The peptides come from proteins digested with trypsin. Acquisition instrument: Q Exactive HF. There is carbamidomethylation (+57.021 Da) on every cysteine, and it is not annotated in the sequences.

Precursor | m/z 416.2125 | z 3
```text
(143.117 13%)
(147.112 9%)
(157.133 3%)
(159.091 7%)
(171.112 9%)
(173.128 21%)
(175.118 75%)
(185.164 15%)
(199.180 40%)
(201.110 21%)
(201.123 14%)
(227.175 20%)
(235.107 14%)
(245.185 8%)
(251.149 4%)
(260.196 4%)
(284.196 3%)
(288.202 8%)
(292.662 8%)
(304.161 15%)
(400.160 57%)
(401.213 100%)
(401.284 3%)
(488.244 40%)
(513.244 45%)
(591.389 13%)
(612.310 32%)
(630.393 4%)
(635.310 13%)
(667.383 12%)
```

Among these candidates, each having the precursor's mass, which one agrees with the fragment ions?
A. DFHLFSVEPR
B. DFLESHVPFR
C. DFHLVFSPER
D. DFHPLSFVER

The answer is C.

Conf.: 99%
Identified fragments:
175.12 y1
201.11 y3^2+
235.11 a2
251.15 internal-HL
304.16 y2
400.16 b3
401.21 y3
488.24 y4
513.24 b4
612.31 b5
635.31 y5